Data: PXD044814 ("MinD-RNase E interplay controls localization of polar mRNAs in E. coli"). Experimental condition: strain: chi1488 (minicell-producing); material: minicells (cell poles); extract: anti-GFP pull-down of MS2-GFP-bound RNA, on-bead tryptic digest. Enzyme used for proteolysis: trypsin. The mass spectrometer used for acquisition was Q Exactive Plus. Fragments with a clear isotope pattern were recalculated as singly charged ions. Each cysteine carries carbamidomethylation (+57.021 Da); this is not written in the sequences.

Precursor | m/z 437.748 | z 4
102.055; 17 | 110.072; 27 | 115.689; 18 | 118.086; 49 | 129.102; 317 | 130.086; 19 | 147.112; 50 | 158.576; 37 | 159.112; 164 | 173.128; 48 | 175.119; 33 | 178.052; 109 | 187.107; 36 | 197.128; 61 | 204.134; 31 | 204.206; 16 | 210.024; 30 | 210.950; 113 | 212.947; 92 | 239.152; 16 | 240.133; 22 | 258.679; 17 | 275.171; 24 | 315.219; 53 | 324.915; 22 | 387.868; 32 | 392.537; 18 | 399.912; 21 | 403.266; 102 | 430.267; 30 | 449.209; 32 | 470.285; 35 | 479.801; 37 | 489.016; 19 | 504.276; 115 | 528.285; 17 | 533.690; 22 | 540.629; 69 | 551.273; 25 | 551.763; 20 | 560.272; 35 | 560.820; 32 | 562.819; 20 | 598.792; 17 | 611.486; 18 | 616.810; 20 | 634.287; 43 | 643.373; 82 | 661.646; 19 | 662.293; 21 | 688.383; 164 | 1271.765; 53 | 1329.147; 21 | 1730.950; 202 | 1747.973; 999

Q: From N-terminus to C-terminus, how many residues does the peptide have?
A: The peptide has 15 residues.

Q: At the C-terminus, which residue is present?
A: Lysine, symbol K.

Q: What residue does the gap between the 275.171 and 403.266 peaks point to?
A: The observed gap, 128.095, agrees with the residue mass of lysine (K), 128.095.

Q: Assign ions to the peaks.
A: 147.112 [y1]; 275.171 [y2]; 403.266 [y3]; 258.679 [y4++]; 315.219 [y5++]; 430.267 [y7++]; 479.801 [y8++]; 1271.765 [y11]; 470.285 [y12+++]; 662.293 [b6]; 560.272 [b10++]; 616.810 [b11++]; 129.102 [y1-H2O]; 130.086 [y1-NH3]; 551.273 [b10-H2O++]; 551.763 [b10-NH3++]; 197.128 [a2]; 1747.973 [precursor]; 102.055 [E immonium]; 110.072 [H immonium]

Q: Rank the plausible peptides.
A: [Gln->pyro-Glu]-QLDHGQKVTELLKQK
How sure: 0.99

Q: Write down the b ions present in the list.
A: b6, b10 and b11.

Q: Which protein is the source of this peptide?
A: ATP synthase subunit alpha (atpA, P0ABB2), residues 420 to 434.